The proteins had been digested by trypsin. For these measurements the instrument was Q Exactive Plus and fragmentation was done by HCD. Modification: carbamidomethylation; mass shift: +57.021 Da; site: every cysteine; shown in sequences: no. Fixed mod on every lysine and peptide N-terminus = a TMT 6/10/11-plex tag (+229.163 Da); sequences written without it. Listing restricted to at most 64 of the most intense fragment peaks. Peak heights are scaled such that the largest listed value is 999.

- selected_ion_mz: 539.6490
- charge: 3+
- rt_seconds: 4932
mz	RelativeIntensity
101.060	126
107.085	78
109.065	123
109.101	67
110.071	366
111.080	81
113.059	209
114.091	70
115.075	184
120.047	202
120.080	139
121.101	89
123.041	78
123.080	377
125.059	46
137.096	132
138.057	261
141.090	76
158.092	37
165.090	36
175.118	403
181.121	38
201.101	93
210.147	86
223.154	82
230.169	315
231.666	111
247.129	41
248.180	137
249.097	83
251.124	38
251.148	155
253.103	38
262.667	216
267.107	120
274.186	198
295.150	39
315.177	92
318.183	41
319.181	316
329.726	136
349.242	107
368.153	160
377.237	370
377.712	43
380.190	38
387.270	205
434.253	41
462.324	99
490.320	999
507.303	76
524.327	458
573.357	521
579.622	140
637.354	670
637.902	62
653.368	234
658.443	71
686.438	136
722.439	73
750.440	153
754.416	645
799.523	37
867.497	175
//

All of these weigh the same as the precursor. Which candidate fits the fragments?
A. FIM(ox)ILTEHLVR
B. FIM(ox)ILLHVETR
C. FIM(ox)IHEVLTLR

Best fit: A
Per candidate, the matched b and y ions number 14 for A, 9 for B and 7 for C.

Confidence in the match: high, 99%
Peak identities:
y1 175.12
y2 274.19
y3 387.27
y4 524.33
y4(2+) 262.67
y5 653.37
y6 754.42
y6(2+) 377.71
y7 867.50
y7(2+) 434.25
b1 377.24
b2 490.32
b3 637.35
b4 750.44
y1-NH3 158.09
y4-NH3 507.30
y5-H2O(2+) 318.18
b3-CH4SO 573.36
b4-CH4SO 686.44
b5-CH4SO 799.52
a1 349.24
a2 462.32
a4 722.44
internal HL-CO 223.15
internal EH-H2O 249.10
internal HL 251.15
internal EH 267.11
internal TEH 368.15
internal EHL 380.19
Imm-H 110.07
Imm-F 120.08
tag ion 230.17